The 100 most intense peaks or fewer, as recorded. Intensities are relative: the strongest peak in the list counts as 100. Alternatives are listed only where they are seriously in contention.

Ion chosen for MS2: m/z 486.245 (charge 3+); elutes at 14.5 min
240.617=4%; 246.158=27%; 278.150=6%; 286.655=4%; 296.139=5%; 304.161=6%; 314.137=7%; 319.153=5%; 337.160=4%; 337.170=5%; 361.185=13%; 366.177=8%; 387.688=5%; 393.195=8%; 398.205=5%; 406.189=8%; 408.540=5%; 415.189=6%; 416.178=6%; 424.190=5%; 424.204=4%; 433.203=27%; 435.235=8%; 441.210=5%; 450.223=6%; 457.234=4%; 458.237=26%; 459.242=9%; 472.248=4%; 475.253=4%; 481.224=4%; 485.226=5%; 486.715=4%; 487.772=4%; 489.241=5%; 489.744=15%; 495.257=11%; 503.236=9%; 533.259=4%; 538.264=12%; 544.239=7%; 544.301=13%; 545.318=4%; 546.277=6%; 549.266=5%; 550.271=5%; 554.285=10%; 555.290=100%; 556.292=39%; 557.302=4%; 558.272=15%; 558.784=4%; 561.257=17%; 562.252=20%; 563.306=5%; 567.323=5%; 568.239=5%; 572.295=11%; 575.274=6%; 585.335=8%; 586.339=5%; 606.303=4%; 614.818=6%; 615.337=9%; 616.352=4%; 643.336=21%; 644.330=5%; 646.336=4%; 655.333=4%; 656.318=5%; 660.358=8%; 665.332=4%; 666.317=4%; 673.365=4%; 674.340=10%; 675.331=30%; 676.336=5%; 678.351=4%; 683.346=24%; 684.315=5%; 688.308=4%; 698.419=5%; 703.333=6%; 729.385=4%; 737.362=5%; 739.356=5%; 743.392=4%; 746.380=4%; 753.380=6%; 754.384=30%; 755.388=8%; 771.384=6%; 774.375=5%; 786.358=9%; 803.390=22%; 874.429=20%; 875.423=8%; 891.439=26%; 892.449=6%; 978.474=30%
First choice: MPIHSHAQPPDAR (confidence 99%)
Molecular formula: C62H97N21O18S
Monoisotopic mass: 1455.7041 Da
Backbone bonds with an ion: 10 of 12
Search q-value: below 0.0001
From protein: Protein FAM171B (FAM171B, Q6P995)
Precursor neutral mass: 1455.713 Da
Order not fixed by the main ion series: M1-P2, A12-R13
Matched peaks: [(246.158, "y2"), (278.150, "y5(2+)"), (337.160, "int(HAQ)"), (361.185, "y3"), (387.688, "b7(2+)"), (435.235, "int(PIHS)"), (441.210, "y4-NH3"), (458.237, "y4"), (459.242, "y4 iso1"), (481.224, "y9-NH3(2+)"), (489.744, "y9(2+)"), (538.264, "y5-NH3"), (549.266, "y10-H2O(2+)"), (555.290, "y5"), (556.292, "y5 iso1"), (558.272, "y10(2+)"), (572.295, "int(PIHSH)"), (606.303, "y11-NH3(2+)"), (614.818, "y11(2+)"), (643.336, "int(PIHSHA)"), (665.332, "y6-H2O"), (666.317, "y6-NH3"), (683.346, "y6"), (703.333, "b6"), (737.362, "y7-NH3"), (746.380, "a7"), (754.384, "y7"), (755.388, "y7 iso1"), (774.375, "b7"), (874.429, "y8-NH3"), (891.439, "y8"), (892.449, "y8 iso1"), (978.474, "y9")]

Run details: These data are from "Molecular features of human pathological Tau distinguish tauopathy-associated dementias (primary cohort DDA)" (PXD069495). The biological material was derived from Homo sapiens. Conditions of this sample: material: cerebral cortex; clinical group: chronic traumatic encephalopathy; extract: sarkosyl-insoluble fraction. The digest was prepared with trypsin. The data come from timsTOF Pro.